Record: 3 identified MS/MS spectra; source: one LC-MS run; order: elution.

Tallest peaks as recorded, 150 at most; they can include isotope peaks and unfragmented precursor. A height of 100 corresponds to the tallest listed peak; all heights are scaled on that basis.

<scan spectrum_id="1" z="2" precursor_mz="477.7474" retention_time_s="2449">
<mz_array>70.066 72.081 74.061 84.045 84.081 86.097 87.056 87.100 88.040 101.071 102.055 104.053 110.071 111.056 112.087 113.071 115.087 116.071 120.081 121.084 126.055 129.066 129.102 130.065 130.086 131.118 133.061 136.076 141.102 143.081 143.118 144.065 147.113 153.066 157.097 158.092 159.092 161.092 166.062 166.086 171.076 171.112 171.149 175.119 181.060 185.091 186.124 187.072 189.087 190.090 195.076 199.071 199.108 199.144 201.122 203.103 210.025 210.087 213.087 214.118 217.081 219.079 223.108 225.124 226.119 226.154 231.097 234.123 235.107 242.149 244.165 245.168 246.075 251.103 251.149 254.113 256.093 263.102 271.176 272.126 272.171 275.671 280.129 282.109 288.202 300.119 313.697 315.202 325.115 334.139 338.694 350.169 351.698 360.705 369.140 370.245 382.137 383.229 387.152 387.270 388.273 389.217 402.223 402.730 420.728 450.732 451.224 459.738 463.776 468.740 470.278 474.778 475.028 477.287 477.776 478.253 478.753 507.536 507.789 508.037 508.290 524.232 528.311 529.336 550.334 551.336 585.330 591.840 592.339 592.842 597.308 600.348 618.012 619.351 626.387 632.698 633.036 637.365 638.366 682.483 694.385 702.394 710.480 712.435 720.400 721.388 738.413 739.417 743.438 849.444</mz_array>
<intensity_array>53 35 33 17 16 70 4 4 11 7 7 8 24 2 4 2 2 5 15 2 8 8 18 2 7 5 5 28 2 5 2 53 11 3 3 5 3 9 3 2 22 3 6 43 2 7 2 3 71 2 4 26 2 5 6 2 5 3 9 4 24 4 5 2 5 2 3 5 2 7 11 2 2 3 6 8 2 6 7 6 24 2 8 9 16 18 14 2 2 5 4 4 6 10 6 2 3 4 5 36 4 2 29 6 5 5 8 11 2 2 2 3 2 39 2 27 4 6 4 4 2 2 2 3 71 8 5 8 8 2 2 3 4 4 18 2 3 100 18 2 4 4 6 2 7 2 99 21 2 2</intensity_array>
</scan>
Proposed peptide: N(+0.98)TTSYVLR (very high)
Elemental formula: C41H67N11O15
Explained intensity: 51%
Peak identities: 72.081 = V immonium, 74.061 = T immonium, 86.097 = L/I immonium, 87.100 = L/I immonium iso1, 88.040 = a1, 112.087 = R-NH3 immonium, 136.076 = Y immonium, 158.092 = y1-NH3, 175.119 = y1, 185.091 = internal-TT-H2O, 189.087 = a2, 190.090 = a2 iso1, 199.071 = b2-H2O, 203.103 = internal-TT, 217.081 = b2, 223.108 = internal-SY-CO, 251.103 = internal-SY, 271.176 = y2-NH3, 275.671 = y4^2, 288.202 = y2, 300.119 = b3-H2O, 350.169 = internal-SYV, 360.705 = y6-H2O^2, 370.245 = y3-NH3, 387.152 = b4-H2O, 387.270 = y3, 388.273 = y3 iso1, 468.740 = parent-H2O^2, 550.334 = y4, 551.336 = y4 iso1, 619.351 = y5-H2O, 637.365 = y5, 638.366 = y5 iso1, 720.400 = y6-H2O, 721.388 = y6-NH3, 738.413 = y6, 739.417 = y6 iso1

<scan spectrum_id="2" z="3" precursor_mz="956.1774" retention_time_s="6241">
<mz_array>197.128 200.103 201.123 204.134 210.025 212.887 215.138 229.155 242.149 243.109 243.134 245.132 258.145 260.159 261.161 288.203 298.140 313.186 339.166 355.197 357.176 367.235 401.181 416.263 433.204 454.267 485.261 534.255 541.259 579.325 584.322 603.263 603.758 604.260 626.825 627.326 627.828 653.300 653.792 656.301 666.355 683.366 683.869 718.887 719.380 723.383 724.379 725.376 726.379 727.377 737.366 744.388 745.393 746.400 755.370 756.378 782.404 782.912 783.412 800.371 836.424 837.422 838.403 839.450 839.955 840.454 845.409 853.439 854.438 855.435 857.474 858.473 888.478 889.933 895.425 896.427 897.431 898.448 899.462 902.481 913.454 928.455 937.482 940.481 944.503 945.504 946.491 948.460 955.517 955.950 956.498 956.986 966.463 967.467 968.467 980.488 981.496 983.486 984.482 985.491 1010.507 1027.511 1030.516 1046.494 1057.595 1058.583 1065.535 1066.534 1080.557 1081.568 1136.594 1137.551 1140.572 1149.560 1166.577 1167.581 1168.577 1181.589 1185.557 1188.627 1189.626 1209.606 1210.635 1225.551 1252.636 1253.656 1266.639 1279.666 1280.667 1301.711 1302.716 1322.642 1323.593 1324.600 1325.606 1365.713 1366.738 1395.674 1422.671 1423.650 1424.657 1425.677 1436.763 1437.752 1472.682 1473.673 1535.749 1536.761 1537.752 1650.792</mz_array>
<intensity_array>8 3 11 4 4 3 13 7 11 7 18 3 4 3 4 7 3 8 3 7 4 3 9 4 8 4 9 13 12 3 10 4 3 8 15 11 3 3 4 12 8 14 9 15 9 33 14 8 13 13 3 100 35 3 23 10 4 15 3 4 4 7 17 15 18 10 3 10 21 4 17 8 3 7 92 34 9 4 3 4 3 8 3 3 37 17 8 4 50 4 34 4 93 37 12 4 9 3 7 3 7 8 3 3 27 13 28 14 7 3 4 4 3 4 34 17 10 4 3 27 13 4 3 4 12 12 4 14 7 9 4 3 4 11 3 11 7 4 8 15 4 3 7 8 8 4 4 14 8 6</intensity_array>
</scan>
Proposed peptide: EIIEVQKDPEALAQLMLSIPLTNDGK as its M+1 isotope (high)
Elemental formula: C126H213N31O42S
Explained intensity: 35%
Peak identities: 204.134 = y2, 215.138 = a2, 243.134 = b2, 298.140 = internal-PEA, 313.186 = internal-LAQ, 339.166 = internal-EVQ-H2O, 357.176 = internal-EVQ, 433.204 = y4, 485.261 = b4, 534.255 = y5, 541.259 = internal-PLTND, 584.322 = b5, 626.825 = b11^2, 627.326 = b11^2 iso1, 627.828 = b11^2 iso2, 683.366 = b12^2, 683.869 = b12^2 iso1, 718.887 = b13^2, 726.379 = y7-H2O, 727.377 = y7-H2O iso1, 744.388 = y7, 745.393 = y7 iso1, 746.400 = y7 iso2, 782.912 = b14^2, 783.412 = b14^2 iso1, 839.450 = b15^2, 839.955 = b15^2 iso1, 840.454 = b15^2 iso2, 857.474 = y8, 858.473 = y8 iso1, 944.503 = y9, 945.504 = y9 iso1, 1057.595 = y10, 1188.627 = y11, 1189.626 = y11 iso1, 1252.636 = b11, 1301.711 = y12, 1302.716 = y12 iso1, 1365.713 = b12, 1436.763 = b13

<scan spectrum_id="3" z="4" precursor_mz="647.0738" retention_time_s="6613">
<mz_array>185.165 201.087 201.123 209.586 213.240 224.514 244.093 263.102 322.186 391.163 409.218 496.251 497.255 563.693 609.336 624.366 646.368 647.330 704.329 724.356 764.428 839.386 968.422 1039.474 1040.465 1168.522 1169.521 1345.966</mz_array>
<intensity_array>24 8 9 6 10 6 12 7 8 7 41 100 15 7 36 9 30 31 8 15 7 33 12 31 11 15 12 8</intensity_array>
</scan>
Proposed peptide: VLTQIGTSIQDFIEAEDDLSSFR as its M+1 isotope (high)
Elemental formula: C113H178N28O41
Explained intensity: 75%
Peak identities: 185.165 = a2, 201.087 = internal-EA, 201.123 = internal-SI, 244.093 = internal-QD, 263.102 = internal-DF, 322.186 = y2, 391.163 = internal-QDF, 409.218 = y3, 496.251 = y4, 497.255 = y4 iso1, 609.336 = y5, 724.356 = y6, 839.386 = y7, 968.422 = y8, 1039.474 = y9, 1168.522 = y10, 1169.521 = y10 iso1

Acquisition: Species of origin: Homo sapiens. Sample details: material: lung tissue; clinical group: lung adenocarcinoma tumor; method: nanoLC-MS/MS, Q Exactive Plus, data-dependent, label-free. The protease here was trypsin. The experiment used HCD for fragmentation.